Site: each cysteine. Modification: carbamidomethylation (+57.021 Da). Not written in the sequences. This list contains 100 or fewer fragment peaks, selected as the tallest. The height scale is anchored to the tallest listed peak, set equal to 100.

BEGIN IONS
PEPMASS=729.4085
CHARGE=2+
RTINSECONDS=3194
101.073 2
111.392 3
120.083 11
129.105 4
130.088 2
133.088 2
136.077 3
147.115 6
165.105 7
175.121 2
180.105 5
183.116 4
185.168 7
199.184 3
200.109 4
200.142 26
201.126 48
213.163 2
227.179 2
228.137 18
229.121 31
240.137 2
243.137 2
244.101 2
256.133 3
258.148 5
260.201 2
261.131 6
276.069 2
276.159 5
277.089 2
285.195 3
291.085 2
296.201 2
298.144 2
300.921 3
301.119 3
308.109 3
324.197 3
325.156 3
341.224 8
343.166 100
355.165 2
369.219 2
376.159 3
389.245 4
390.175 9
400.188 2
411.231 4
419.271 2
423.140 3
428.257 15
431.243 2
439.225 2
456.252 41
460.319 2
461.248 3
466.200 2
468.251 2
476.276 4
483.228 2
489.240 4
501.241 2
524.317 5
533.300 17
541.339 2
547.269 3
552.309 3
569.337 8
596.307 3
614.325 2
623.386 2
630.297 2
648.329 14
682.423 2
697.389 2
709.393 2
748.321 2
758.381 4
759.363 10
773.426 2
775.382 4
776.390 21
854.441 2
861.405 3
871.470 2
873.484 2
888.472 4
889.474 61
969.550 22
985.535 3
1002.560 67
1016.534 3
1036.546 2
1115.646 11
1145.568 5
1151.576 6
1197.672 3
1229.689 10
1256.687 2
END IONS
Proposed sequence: DINIILQDGSIEK
Assignment confidence: 99%
Modified residues: none
Molecular formula: C63H108N16O23
Calculated monoisotopic mass: 1456.7773 Da
Precursor mass error: +17.2 ppm
Backbone bonds with an ion: 11 of 12
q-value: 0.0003
Protein match: DeoR/GlpR transcriptional regulator (iolR, A0A1D2KT05)
Protein positions: 38-50
Species: Brochothrix thermosphacta
Neutral mass: 1456.802 Da
Order taken from the database: D1-I2
What each peak is:
| m/z | ion |
|---|---|
| 101.07 | imm(Q) |
| 129.11 | y1-H2O |
| 130.09 | y1-NH3 |
| 147.12 | y1 |
| 199.18 | int(II-CO) |
| 200.14 | int(IN-CO) |
| 201.13 | a2 |
| 227.18 | int(II) |
| 228.14 | int(IN) |
| 229.12 | b2 |
| 243.14 | int(IE) |
| 258.15 | y2-H2O |
| 276.16 | y2 |
| 301.12 | int(QDG) |
| 325.16 | b3-H2O |
| 341.22 | int(INI) |
| 343.17 | b3 |
| 389.25 | y3 |
| 428.26 | a4 |
| 439.23 | b4-NH3 |
| 456.25 | b4 |
| 476.28 | y4 |
| 533.30 | y5 |
| 541.34 | a5 |
| 552.31 | b5-NH3 |
| 569.34 | b5 |
| 648.33 | y6 |
| 682.42 | b6 |
| 758.38 | y7-H2O |
| 759.36 | y7-NH3 |
| 776.39 | y7 |
| 871.47 | y8-H2O |
| 889.47 | y8 |
| 985.54 | y9-NH3 |
| 1002.56 | y9 |
| 1115.65 | y10 |
| 1229.69 | y11 |
Likely interfering peptide: FCDYSYYSILK (2+), giving y2 260.20, b2 308.11, b3 423.14, y4 460.32, y5 623.39, y7 873.48, y8 1036.55, y9 1151.58

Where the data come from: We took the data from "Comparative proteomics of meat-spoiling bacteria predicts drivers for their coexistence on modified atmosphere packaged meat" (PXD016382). Conditions of this sample: material: bacterial cells; medium: meat simulation medium; time: exponential growth phase. For digestion, trypsin was used. Which instrument and fragmentation? Q Exactive HF-X and HCD.